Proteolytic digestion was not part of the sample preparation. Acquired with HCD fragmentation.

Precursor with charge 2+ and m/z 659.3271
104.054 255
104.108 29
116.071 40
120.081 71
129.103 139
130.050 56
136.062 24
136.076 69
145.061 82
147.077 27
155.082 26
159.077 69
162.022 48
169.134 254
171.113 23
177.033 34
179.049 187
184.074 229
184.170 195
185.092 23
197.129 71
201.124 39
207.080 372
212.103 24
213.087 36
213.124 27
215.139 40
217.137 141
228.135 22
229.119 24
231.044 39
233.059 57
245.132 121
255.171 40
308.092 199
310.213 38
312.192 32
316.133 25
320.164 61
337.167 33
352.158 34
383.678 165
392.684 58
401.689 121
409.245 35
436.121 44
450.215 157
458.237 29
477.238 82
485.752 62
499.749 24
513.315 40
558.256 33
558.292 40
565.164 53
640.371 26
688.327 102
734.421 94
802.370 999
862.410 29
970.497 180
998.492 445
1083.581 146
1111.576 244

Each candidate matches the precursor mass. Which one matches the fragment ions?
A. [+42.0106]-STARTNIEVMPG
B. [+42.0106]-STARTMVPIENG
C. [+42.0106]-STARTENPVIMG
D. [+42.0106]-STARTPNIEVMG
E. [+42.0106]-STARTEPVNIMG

C - [+42.0106]-STARTENPVIMG. Ion matches (b and y): 3 for A, 2 for B, 11 for C, 4 for D and 8 for E.

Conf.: confident, 99%
Peaks accounted for:
207.08  y2
320.16  y3
130.05  b1
458.24  b4
688.33  b6
802.37  b7
401.69  b7^2
450.22  b8^2
998.49  b9
499.75  b9^2
1111.58  b10
213.09  b2-H2O
392.68  b7-H2O^2
970.50  a9
1083.58  a10
169.13  int PV-CO
197.13  int PV
212.10  int NP
217.14  int IM-CO
245.13  int IM
310.21  int PVI
104.05  imm. M